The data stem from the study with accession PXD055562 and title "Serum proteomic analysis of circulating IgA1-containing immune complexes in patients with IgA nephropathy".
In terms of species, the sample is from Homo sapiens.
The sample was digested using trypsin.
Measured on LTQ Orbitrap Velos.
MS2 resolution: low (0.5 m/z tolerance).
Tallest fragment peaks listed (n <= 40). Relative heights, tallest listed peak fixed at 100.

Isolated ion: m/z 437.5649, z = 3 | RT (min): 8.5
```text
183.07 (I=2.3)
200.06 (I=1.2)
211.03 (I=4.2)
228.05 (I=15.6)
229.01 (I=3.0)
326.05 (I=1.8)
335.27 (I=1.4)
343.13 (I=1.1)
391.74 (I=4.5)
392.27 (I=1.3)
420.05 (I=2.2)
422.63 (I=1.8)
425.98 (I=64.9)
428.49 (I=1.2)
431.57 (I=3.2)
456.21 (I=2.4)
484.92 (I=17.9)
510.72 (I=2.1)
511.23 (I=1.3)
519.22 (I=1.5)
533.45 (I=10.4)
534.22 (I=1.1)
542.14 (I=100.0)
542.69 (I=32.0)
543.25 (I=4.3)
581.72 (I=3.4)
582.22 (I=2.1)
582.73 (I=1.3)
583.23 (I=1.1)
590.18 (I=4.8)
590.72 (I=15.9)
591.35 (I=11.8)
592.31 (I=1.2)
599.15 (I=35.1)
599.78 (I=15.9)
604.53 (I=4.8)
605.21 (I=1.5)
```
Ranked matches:
  VQGRSEAGAGPGPK (confidence 95%)
Calculated mass: 1309.6739 Da | Error: -0.8 ppm | Explained intensity: 34% | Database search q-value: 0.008 | Species: Homo sapiens
Labelled peaks: 542.14 -> y12++; 228.05 -> b2 +VQ; 533.45 -> y12-H2O++; 211.03 -> b2-NH3